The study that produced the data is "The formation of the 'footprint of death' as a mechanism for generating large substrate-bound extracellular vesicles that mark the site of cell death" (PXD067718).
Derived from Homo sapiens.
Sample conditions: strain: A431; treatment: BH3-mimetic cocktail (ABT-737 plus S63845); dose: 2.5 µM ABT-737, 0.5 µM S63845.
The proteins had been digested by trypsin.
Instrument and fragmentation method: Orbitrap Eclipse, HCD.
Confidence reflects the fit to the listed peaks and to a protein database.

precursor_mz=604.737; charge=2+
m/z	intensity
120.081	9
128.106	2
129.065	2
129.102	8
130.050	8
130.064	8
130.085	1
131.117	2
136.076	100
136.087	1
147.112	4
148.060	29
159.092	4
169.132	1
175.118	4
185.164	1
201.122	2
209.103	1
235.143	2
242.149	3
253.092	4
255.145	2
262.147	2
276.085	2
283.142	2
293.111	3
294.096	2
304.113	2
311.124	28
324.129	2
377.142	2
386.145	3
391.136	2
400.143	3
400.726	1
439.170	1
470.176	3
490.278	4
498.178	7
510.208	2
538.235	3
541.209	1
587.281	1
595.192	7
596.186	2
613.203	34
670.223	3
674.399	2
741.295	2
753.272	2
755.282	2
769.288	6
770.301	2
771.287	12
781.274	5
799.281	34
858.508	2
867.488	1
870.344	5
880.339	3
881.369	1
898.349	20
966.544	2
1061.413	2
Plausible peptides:
#1 [+42.0106]-SC[+57.0215]AHDWVYE (prob. 0.85)
Share of listed intensity explained: 73%
Order not shown by the fragments: C2-H4
Marked peaks:
- 130.050: b1
- 136.076: immonium Y
- 148.060: y1
- 159.092: immonium W
- 209.103: int AH
- 253.092: int HD
- 293.111: y2-H2O
- 311.124: y2
- 324.129: int AHD
- 391.136: b6-H2O++
- 400.143: b6++
- 439.170: int HDW
- 498.178: b4
- 510.208: int AHDW
- 595.192: b5-H2O
- 613.203: b5
- 771.287: a6
- 781.274: b6-H2O
- 799.281: b6
- 880.339: b7-H2O
- 898.349: b7
- 1061.413: b8